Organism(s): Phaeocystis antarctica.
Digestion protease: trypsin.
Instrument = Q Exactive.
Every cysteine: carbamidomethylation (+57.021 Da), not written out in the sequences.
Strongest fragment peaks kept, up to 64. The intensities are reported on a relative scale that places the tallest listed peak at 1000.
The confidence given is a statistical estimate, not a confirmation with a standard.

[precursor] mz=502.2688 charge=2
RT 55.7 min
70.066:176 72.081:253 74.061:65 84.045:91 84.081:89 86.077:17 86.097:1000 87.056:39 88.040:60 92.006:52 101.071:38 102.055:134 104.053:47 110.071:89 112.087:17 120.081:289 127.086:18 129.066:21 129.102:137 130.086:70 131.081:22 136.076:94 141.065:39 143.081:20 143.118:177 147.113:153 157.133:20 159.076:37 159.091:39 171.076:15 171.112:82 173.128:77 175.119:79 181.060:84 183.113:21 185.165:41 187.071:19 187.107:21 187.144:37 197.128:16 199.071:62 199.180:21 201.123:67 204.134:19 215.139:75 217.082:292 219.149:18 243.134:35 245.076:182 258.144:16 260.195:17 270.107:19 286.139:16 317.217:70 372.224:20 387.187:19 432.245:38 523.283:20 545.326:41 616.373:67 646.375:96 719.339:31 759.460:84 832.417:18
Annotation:
mz,ion
147.113,y1
260.195,y2
317.217,y3
432.245,y4
545.326,y5
646.375,y6
759.460,y7
245.076,b2
129.102,y1-H2O
130.086,y1-NH3
88.040,a1
217.082,a2
143.118,internal GI-CO
171.112,internal GI
187.144,internal LT-CO
197.128,internal LT-H2O
215.139,internal LT
243.134,internal EL
286.139,internal LDG
387.187,internal TLDG
74.061,imm(T)
84.045,imm(E-H2O)
84.081,imm(K-NH3)
86.097,imm(L/I)
102.055,imm(E)
Candidate: DELTLDGIK - 99%
Modified residues: none
Chemical formula: C43H74N10O17
Error: -0.3 ppm
Share of listed intensity explained: 60%
Cleavages seen: 7 of 8
Observed mass: 1002.523 Da
Order taken from the database: D1-E2